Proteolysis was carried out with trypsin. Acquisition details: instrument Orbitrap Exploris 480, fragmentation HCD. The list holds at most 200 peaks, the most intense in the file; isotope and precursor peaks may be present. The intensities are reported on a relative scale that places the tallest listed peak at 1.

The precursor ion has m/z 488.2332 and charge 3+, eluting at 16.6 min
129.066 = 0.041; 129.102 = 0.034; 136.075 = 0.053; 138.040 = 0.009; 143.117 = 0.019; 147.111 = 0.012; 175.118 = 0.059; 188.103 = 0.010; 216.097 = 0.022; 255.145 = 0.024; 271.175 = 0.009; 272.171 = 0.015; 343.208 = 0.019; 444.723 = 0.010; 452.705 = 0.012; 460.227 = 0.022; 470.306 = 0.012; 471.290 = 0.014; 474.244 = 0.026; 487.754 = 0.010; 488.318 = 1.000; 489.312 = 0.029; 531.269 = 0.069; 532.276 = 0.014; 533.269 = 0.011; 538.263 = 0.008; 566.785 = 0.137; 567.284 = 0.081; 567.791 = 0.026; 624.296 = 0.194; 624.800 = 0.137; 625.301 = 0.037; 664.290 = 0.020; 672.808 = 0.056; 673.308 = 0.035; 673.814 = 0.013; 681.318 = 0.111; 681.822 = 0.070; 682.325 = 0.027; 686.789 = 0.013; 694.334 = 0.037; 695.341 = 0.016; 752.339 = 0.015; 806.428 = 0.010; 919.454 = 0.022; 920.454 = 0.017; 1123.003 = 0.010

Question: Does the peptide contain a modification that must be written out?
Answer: No modification to report.

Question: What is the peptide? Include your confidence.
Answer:
1) TNDGRPQYGMAPR (confidence 0.99)

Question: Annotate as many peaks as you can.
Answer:
175.118 → y(1)
272.171 → y(2)
343.208 → y(3)
474.244 → y(4)
531.269 → y(5)
694.334 → y(6)
460.227 → y(8)^2+
566.785 → y(10)^2+
624.296 → y(11)^2+
681.318 → y(12)^2+
216.097 → b(2)
255.145 → y(2)-NH3
672.808 → y(12)-NH3^2+
752.339 → b(7)-NH3
188.103 → a(2)
136.075 → imm Y
532.276 → y(5) isotope
567.284 → y(10)^2+ isotope
567.791 → y(10)^2+ 2nd isotope
624.800 → y(11)^2+ isotope
625.301 → y(11)^2+ 2nd isotope
673.308 → y(12)-NH3^2+ isotope
673.814 → y(12)-NH3^2+ 2nd isotope
681.822 → y(12)^2+ isotope
682.325 → y(12)^2+ 2nd isotope
695.341 → y(6) isotope

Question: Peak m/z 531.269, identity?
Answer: Peak at m/z 531.269, assigned y(5): the last 5 residues (GMAPR), charge 1+.

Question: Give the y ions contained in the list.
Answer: y1, y2, y3, y4, y5, y6, y8, y10, y11 and y12.

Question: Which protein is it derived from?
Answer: Polyadenylate-binding protein (pab-2, Q19579), residues 519 to 531.